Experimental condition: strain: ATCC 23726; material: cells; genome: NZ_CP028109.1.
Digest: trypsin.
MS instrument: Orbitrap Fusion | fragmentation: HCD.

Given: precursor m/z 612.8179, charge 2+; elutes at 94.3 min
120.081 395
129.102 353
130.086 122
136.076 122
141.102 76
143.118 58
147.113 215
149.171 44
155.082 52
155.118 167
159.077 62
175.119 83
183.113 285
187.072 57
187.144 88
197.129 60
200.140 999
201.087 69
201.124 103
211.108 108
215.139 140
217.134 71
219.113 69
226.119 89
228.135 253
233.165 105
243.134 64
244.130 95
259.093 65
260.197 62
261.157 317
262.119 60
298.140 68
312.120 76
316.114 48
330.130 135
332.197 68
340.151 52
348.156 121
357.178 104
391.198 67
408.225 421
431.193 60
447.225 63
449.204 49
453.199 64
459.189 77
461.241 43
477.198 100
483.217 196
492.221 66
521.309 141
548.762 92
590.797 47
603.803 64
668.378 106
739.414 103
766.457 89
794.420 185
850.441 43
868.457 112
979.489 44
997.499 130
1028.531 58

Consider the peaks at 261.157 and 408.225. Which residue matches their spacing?
Observed difference: 147.068. Matching residue: phenylalanine (F). Residue mass: 147.068.

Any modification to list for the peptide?
None to report.

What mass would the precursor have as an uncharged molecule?
Applying (m/z − 1.00728) × 2 yields 1223.621 Da.

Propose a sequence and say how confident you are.
* NLEEAFIFNK (prob. 0.99)

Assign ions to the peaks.
200.140 [a2], 408.225 [y3], 120.081 [imm(F)], 129.102 [y1-H2O], 261.157 [y2], 228.135 [b2], 147.113 [y1], 521.309 [y4], 215.139 [int. LE-CO], 330.130 [int. EEA], 997.499 [y8], 130.086 [y1-NH3], 348.156 [int. EAF], 868.457 [y7], 211.108 [b2-NH3], 668.378 [y5], 357.178 [b3], 739.414 [y6], 477.198 [int. EEAF], 244.130 [y2-NH3], 312.120 [int. EEA-H2O], 219.113 [int. AF], 201.087 [int. EA], 332.197 [int. AFI], 391.198 [y3-NH3], 259.093 [int. EE], 243.134 [int. LE], 262.119 [int. FN], 340.151 [b3-NH3], 979.489 [y8-H2O], 461.241 [int. EAFI], 850.441 [y7-H2O]

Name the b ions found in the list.
b2 and b3.

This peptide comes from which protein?
DUF2194 domain-containing protein (HMPREF0397_0704, D5RBW9), residues 81 to 90.

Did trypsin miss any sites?
Missed cleavages: none.